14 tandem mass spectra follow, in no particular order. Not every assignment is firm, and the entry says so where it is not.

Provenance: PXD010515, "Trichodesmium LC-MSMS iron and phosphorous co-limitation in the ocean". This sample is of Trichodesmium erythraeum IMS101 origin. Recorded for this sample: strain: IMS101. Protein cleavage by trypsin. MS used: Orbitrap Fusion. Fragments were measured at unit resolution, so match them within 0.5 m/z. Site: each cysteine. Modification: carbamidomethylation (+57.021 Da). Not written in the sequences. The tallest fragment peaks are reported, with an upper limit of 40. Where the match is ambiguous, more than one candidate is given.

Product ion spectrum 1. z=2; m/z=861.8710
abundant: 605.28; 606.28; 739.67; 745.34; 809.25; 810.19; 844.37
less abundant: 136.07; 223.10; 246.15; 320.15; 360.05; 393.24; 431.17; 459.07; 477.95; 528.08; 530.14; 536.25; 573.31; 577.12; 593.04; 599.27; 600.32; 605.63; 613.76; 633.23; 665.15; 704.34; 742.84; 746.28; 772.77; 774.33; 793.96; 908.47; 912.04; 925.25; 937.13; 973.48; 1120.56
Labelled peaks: a2 at 223.10 | y2 at 246.15 | b3-H2O at 320.15 | y3 at 393.24 | y10^2+ at 593.04 | y5 at 605.28 | y7 at 809.25 | y8 at 908.47
Potential peptides:
1. YSSSNM(+15.99)EVGM(+15.99)PDFVK (90%)
Protein match: Acetolactate synthase (Tery_2843, Q110Q7)
Order not fixed by the main ion series: Y1-N5, M6-E7, G9-M10, P11-D12, V14-K15

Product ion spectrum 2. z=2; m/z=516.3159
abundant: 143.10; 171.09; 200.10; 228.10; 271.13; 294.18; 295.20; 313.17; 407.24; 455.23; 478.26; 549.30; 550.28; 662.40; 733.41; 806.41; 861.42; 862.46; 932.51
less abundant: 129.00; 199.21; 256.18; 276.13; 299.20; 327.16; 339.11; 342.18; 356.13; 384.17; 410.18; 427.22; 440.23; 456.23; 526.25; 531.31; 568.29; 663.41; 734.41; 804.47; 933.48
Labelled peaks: y1-H2O at 129.00 | a2 at 143.10 | b2 at 171.09 | a3 at 200.10 | b3 at 228.10 | a4 at 271.13 | y2-H2O at 276.13 | y2 at 294.18 | b4 at 299.20 | a5 at 342.18 | y3 at 407.24 | y4 at 478.26 | y5-H2O at 531.31 | y5 at 549.30 | y5 13C at 550.28 | y6 at 662.40 | y6 13C at 663.41 | y7 at 733.41 | y7 13C at 734.41 | y8 at 804.47 | y9 at 861.42 | y9 13C at 862.46 | y10 at 932.51 | y10 13C at 933.48
Potential peptides:
1. VAGAAIAALFK (99%)
Protein match: DUF2993 domain-containing protein (Tery_4285, Q10WU3)
Order not fixed by the main ion series: F10-K11

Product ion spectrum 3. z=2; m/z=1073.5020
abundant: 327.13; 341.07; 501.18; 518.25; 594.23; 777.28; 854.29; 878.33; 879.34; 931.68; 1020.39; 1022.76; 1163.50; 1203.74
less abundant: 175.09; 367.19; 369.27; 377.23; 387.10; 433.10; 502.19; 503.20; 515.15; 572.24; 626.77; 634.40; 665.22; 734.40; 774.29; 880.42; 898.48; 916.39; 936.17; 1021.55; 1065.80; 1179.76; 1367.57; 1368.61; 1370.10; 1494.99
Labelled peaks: y1 at 175.09 | y3-NH3 at 387.10 | y4 at 501.18 | y4 13C at 502.19 | a6 at 518.25 | a7 at 665.22 | y6 at 777.28 | y7 at 878.33 | y7 13C at 879.34
Potential peptides:
1. GIFNGGFSGFGQVTFEPNDR (60%)
2. none of these (40%)

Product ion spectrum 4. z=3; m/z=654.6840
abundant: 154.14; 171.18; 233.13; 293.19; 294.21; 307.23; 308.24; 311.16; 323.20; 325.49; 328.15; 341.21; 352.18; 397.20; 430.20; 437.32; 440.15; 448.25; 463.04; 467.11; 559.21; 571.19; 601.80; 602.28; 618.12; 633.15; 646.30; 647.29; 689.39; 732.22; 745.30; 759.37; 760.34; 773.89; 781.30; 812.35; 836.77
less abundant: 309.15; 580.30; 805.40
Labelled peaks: y3-H2O at 341.21 | y4 at 430.20 | y5 at 559.21 | b5 or b10^2+ at 602.28 | y6 at 646.30 | y6 13C at 647.29 | y7 at 759.37 | y7 13C at 760.34
Potential peptides:
1. QFINVMEELVLSEAIAR (90%)
Protein match: Late competence development protein ComFB (Tery_1169, Q116P4)
Order not fixed by the main ion series: Q1-V10, A14-R17

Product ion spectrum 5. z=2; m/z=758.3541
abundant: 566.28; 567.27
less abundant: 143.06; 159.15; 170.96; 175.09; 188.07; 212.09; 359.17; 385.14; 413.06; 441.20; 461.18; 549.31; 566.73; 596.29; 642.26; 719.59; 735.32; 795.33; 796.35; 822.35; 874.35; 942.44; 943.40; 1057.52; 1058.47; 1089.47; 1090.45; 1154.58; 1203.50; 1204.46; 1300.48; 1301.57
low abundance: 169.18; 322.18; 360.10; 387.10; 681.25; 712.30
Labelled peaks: y1 at 175.09 | a2 at 188.07 | y2 at 322.18 | y4-NH3 at 549.31 | y4 at 566.28 | y5 at 681.25 | y6 at 795.33 | y6 13C at 796.35 | y7 at 942.44 | y7 13C at 943.40 | y8 at 1089.47 | y8 13C at 1090.45 | y9 at 1203.50 | y9 13C at 1204.46 | y10 at 1300.48 | y10 13C at 1301.57
Potential peptides:
1. NTPNFFNDPFFR (99%)
Protein match: Peptidase S1 and S6, chymotrypsin/Hap (Tery_4416, Q10WH0)
Order not fixed by the main ion series: N1-T2, P9-F10

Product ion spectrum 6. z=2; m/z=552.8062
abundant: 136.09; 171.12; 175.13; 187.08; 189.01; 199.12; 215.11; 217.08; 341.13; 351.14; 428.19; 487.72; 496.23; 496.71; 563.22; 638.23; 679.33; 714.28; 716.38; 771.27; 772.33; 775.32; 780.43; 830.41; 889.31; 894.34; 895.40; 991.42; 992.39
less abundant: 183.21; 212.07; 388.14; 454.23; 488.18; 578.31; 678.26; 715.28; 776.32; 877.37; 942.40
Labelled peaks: a2 at 183.21 | y3 at 351.14 | y9^2+ at 496.23 | y5 at 578.31 | y6 at 679.33 | y7 at 780.43 | y8-NH3 at 877.37 | y8 at 894.34 | y8 13C at 895.40 | y9 at 991.42 | y9 13C at 992.39
Potential peptides:
1. LPNTTNIGFK (99%)
Order not fixed by the main ion series: N6-I7, G8-K10

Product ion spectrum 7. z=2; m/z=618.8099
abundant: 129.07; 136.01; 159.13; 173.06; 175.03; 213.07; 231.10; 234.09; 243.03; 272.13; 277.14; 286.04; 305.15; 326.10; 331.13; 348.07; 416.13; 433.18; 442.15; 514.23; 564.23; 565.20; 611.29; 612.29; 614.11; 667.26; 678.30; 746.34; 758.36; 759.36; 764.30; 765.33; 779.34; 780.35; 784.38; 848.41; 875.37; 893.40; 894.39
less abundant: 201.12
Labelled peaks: y1-H2O at 129.07 | b2-H2O at 213.07 | b2 at 231.10 | y2 at 234.09 | y3 at 305.15 | b3-H2O at 326.10 | y4 at 433.18 | y5 at 564.23 | y7 at 764.30 | y7 13C at 765.33 | y8 at 893.40
Potential peptides:
1. ETIESLMQASK (99%)
Protein match: Dihydroorotase (Tery_2179, Q113B4)
Order not fixed by the main ion series: E1-T2, S5-L6, S10-K11

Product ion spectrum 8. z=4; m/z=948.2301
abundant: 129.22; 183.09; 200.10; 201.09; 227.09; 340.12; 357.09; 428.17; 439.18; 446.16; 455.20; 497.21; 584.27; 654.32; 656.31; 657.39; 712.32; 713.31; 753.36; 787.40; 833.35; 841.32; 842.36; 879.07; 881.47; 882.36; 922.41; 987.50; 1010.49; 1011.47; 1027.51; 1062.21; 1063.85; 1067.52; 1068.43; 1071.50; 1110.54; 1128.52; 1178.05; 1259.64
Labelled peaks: y2-H2O at 200.10 | y4 at 446.16 | b6 at 654.32 | y6 at 656.31 | y6 13C at 657.39 | b7 at 753.36 | y7 at 787.40 | b8 at 882.36 | y9 at 987.50 | b9 at 1010.49 | y19^2+ at 1027.51 | y20-NH3^2+ at 1062.21
Potential peptides:
1. GLKPEEVEQVEAQVNSWIAEAHSATVAEMPLEVAK (90%)
Protein match: Alanine--tRNA ligase (alaS, Q10VG8)
Order not fixed by the main ion series: G1-E6, V10-S16, W17-V26, A27-E28, P30-L31, E32-K35

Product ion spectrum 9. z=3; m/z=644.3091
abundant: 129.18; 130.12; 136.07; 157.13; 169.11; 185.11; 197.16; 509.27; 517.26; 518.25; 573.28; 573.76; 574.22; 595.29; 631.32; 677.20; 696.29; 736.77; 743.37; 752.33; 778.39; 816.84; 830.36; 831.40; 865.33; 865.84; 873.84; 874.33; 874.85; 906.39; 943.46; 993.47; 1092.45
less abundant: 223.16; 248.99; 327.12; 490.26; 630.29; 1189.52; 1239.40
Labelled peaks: y1-H2O at 129.18 | y1-NH3 at 130.12 | a2 at 157.13 | b2 at 185.11 | y4 at 509.27 | y9^2+ at 573.28 | y12^2+ at 752.33 | y13^2+ at 816.84 | y14-H2O^2+ or y14-NH3^2+ at 865.33 | y14^2+ at 874.33
Potential peptides:
1. AIDEIEDHRDLDNFTK (90%)
Protein match: Farnesyl-diphosphate farnesyltransferase (Tery_2043, Q113N9)
Order not fixed by the main ion series: A1-I2, I5-D7, H8-D12, N13-K16

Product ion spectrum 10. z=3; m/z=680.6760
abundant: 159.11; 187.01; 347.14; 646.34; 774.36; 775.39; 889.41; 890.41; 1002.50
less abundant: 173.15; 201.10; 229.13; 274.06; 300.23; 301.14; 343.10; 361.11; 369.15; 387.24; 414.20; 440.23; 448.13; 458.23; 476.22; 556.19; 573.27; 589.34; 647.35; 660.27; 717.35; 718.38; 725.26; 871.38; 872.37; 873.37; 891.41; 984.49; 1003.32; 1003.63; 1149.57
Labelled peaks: a2 at 159.11 | b2 at 187.01 | b3 at 300.23 | y3 at 347.14 | b4-H2O at 369.15 | b4 at 387.24 | b5-H2O at 440.23 | b5 at 458.23 | y4 at 476.22 | b6-NH3 at 556.19 | b6 at 573.27 | y5 at 589.34 | y6 at 646.34 | b7 at 660.27 | y7 at 717.35 | y7 13C at 718.38 | y15-H2O^2+ at 725.26 | y8 at 774.36 | y8 13C at 775.39 | y9-H2O or y18^2+ at 871.38 | b10-H2O at 873.37 | y9 at 889.41 | y9 13C at 890.41 | y10-H2O at 984.49 | y10 at 1002.50 | y10 13C at 1003.32 | y11 at 1149.57
Potential peptides:
1. SVISADSSGSFIDGAGLESLK (99%)
Protein match: Phycobilisome protein (Tery_0984, Q117G0)
Order not fixed by the main ion series: S1-V2, S8-S10, S19-K21

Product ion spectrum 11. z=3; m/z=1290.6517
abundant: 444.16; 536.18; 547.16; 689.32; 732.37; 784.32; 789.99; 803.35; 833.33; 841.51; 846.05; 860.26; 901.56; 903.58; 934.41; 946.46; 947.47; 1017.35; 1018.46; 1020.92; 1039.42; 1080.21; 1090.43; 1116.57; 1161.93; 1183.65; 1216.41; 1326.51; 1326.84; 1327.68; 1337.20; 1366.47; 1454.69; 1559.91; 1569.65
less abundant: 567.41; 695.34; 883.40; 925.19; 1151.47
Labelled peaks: y5 at 547.16 | b7 at 689.32 | y7 at 732.37 | b8-H2O at 784.32 | y8 at 833.33 | y19^2+ at 934.41 | y9 at 946.46 | y9 13C at 947.47 | y10 at 1017.35 | y10 13C at 1018.46 | y11 at 1116.57 | b24^2+ at 1151.47 | y13 at 1326.51 | y15 at 1454.69 | b16 at 1559.91 | y16 at 1569.65
Potential peptides:
1. AGVCLSTLGPGATNLM(+15.99)TGVADANLDGAPLVAITGQVGTDR (90%)
Protein match: Acetolactate synthase, large subunit (Tery_1928, Q113Z1)
Order not fixed by the main ion series: A1-T7, L8-M16, T17-D21, A22-L24, G26-A27, P28-L29, G34-Q35, V36-R40

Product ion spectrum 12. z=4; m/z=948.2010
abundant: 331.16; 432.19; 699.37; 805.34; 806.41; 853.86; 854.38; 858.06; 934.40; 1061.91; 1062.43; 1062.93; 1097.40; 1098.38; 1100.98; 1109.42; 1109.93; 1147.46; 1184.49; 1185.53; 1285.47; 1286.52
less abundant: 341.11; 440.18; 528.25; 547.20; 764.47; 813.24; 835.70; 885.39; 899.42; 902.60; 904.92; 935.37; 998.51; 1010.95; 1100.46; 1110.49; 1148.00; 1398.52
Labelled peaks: y4 at 432.19 | y5 at 547.20 | y7 at 805.34 | y7 13C at 806.41 | y8 at 934.40 | b21^2+ at 1062.43 | y9 at 1097.40 | y9 13C at 1098.38 | b23^2+ at 1147.46 | y10 at 1184.49 | y10 13C at 1185.53 | y11 at 1285.47 | y12 at 1398.52
Potential peptides:
1. VPEPGSSVDEDGGKLPENVTDIGVLTSYEEEDSIGR (90%)
Protein match: Peptidase-like (Tery_1891, Q114C7)
Order not fixed by the main ion series: V1-D21, I22-G23, S33-R36

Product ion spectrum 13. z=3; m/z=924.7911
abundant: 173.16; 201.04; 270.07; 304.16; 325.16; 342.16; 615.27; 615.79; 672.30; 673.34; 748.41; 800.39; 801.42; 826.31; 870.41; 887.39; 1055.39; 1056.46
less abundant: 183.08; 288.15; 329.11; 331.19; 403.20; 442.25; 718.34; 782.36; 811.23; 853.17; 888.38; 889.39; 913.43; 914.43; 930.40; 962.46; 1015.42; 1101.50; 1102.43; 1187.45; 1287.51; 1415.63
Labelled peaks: a2 at 173.16 | b2-H2O at 183.08 | b2 at 201.04 | b3-H2O at 270.07 | b3 at 288.15 | y3 at 331.19 | y6 at 672.30 | y14^2+ or y7-H2O at 782.36 | y7 at 800.39 | y8 or y16^2+ at 913.43 | b18^2+ at 930.40
Potential peptides:
1. VTSISDGSLSDFSNSNFTIKPEDLAK (90%)
Protein match: Na-Ca exchanger/integrin-beta4 (Tery_1906, Q114B3)
Order not fixed by the main ion series: V1-T2, I4-T18, P21-D23, L24-K26

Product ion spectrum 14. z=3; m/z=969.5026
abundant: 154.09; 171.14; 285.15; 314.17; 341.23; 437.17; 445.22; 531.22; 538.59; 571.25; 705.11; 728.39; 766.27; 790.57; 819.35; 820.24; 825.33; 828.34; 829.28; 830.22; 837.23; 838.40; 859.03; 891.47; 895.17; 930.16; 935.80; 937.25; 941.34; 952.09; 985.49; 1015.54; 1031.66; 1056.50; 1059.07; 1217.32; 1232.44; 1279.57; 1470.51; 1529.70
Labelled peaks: y4 at 531.22 | y18^2+ at 985.49 | y9 at 1015.54
Potential peptides:
1. GGVTSFLEM(+15.99)PNTKPLTTTQGALDDKLR (60%)
2. none of these (40%)